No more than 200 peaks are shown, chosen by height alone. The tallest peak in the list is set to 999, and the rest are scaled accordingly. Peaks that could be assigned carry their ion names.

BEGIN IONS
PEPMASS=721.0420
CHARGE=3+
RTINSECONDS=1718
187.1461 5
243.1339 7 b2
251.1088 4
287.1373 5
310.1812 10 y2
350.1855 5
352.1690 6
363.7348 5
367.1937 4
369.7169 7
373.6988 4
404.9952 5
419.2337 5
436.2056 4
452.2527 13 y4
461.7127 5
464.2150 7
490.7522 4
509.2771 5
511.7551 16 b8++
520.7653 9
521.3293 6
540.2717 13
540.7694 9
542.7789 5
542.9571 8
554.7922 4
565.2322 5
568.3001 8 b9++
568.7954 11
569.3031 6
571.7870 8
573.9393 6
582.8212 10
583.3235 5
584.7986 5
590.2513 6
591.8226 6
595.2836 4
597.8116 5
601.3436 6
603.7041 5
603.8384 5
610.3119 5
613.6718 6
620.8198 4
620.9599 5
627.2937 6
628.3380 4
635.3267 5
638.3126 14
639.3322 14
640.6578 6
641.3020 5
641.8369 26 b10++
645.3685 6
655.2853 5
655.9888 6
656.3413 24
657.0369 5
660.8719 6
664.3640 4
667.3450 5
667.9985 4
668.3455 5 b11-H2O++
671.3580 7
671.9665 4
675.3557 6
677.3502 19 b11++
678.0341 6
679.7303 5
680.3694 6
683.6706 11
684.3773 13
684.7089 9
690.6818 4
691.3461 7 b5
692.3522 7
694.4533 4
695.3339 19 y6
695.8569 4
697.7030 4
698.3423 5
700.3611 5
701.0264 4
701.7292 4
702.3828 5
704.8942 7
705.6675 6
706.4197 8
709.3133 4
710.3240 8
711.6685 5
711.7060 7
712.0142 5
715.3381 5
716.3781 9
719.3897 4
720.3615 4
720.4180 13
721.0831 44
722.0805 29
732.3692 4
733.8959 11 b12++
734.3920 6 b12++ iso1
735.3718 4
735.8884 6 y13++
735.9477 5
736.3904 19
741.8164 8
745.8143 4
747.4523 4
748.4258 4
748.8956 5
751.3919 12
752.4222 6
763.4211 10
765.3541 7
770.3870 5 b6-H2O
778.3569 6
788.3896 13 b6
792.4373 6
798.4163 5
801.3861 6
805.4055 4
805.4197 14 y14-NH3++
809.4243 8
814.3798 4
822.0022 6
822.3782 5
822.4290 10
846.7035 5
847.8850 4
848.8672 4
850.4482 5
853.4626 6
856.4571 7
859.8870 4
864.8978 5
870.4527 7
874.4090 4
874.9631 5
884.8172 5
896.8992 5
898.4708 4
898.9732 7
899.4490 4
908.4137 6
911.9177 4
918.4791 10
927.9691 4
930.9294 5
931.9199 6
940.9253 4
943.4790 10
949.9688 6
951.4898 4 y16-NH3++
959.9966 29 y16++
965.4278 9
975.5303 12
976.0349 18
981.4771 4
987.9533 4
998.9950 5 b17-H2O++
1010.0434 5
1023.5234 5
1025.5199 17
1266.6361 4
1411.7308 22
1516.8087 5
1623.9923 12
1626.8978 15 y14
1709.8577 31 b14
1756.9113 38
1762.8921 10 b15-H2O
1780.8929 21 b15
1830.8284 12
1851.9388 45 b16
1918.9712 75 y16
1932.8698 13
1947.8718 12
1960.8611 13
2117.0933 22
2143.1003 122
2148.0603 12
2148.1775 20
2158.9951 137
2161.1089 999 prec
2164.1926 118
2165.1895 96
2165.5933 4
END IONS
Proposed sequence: ELYERPPHLFAIAD[+57.0215]AAYK
Reliability: about even
Lower-ranked matches: ELYERPPH[+57.0215]LFAIADAAYK (less likely)
Localization is not certain.

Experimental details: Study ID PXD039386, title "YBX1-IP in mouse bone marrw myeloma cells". Species: Mus musculus. Sample conditions: material: bone marrow myeloma cells; treatment: immunoprecipitation with anti-YBX1 antibody; extract: YBX1 immunoprecipitate, in-gel trypsin digest. Digestion protease: trypsin. MS/MS on Q Exactive HF, fragmentation by CID.